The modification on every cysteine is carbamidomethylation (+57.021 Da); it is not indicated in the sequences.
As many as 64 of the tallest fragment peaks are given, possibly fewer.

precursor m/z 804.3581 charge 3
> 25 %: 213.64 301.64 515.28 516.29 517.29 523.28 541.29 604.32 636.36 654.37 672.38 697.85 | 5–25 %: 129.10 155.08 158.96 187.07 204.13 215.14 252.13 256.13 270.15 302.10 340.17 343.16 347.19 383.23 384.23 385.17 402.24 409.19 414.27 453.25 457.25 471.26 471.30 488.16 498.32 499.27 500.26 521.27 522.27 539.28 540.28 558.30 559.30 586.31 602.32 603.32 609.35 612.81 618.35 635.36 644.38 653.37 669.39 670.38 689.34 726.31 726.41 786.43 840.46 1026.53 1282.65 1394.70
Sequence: GEDGEQGEAGSP[Oxidation]GPTGENGPTGPLGK (possible)
Precursor neutral mass: 2410.052 Da
Fragment annotation:
| m/z | ion |
|---|---|
| 129.10 | y1-H2O |
| 187.07 | b2 |
| 204.13 | y2 |
| 302.10 | b3 |
| 414.27 | y4 |
| 471.30 | y5 |
| 488.16 | b5 |
| 612.81 | y13++ |
| 669.39 | y7 |
| 689.34 | y15-NH3++ |
| 697.85 | y15++ |
| 726.41 | y8 |
| 840.46 | y9 |
| 1026.53 | y11 |
| 1394.70 | y15 |

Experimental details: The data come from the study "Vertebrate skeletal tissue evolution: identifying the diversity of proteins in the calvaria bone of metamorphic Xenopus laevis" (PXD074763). The sample derives from Xenopus laevis. Recorded for this sample: material: calvaria bone (frontoparietal); time: stage NF60 (metamorphic tadpole). The digest was prepared with trypsin. Which instrument and fragmentation? Q Exactive HF-X and HCD.